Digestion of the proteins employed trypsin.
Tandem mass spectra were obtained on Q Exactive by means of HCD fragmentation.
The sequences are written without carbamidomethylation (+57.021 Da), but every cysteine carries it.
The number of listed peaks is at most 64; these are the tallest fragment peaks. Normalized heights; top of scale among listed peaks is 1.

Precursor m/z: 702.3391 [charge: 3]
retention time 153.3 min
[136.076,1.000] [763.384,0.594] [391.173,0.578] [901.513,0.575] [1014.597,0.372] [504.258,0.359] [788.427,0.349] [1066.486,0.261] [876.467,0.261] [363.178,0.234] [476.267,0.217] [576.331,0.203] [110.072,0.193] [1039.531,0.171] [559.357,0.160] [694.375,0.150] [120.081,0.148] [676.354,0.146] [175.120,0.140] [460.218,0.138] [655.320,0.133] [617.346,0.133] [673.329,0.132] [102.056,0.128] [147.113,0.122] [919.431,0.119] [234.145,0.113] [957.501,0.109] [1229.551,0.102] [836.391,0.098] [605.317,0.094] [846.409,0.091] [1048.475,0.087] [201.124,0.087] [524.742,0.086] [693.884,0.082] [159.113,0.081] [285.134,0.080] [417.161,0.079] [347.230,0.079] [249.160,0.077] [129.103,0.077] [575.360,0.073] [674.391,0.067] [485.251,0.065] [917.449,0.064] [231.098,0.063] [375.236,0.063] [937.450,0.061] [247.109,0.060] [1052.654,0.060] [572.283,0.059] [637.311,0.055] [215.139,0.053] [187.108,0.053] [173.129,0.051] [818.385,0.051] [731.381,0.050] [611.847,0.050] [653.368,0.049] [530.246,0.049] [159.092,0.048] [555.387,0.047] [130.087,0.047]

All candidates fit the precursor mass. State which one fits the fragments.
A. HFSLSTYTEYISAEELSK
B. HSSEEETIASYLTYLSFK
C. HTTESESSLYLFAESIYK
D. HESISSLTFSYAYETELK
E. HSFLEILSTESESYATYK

A. In terms of matched b and y ions, the counts are 17 for A, 2 for B, 1 for C, 1 for D and 2 for E.

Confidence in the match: 0.99
Peaks accounted for: 102.056 immonium E, 110.072 immonium H, 120.081 immonium F, 129.103 y1-H2O, 130.087 y1-NH3, 136.076 immonium Y, 147.113 y1, 173.129 int. SL-CO, 201.124 int. SL, 231.098 int. TE, 234.145 y2, 285.134 b2, 347.230 y3, 417.161 int. SAEE, 460.218 b8-H2O^2+, 476.267 y4, 485.251 b4, 524.742 b9-H2O^2+, 572.283 b5, 605.317 y5, 655.320 b6-H2O, 673.329 b6, 676.354 y6, 763.384 y7, 818.385 b7-H2O, 836.391 b7, 876.467 y8, 919.431 b8-H2O, 937.450 b8, 1039.531 y9, 1048.475 b9-H2O, 1066.486 b9, 1229.551 b10